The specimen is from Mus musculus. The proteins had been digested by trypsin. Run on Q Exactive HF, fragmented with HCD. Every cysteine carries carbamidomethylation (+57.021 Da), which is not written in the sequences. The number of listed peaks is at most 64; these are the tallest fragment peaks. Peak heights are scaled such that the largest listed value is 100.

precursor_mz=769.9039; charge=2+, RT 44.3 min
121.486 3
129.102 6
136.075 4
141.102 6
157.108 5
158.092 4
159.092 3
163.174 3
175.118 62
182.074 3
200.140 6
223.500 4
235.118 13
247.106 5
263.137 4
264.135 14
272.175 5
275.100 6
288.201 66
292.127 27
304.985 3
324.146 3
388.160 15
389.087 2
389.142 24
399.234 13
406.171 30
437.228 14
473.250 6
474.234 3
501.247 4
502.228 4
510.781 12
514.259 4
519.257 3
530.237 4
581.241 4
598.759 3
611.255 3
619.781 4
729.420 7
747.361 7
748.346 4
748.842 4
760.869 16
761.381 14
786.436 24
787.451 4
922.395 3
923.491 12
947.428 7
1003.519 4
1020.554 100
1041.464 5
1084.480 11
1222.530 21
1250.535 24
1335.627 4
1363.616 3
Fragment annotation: 136.08 -> Y immonium, 157.11 -> y1-H2O, 158.09 -> y1-NH3, 175.12 -> y1, 235.12 -> int PH, 264.14 -> a2, 275.10 -> b2-NH3, 292.13 -> b2, 388.16 -> b3-H2O, 389.14 -> b3-NH3, 406.17 -> b3, 501.25 -> b4-H2O, 502.23 -> b4-NH3, 510.78 -> y10 2+, 519.26 -> b4, 729.42 -> y7, 786.44 -> y8, 1020.55 -> y10
Top hit: QYNIPHGPIVGSTR
Confidence: 99%
Modifications: none; Calculated mass: 1537.8001 Da; Error: -4.5 ppm; Cleavages seen: 6 of 13; From protein: Emerin (Emd, O08579); Location: 18-31; Precursor neutral mass: 1537.793 Da; Order not shown by the fragments: Q1-Y2, P5-H6, P8-T13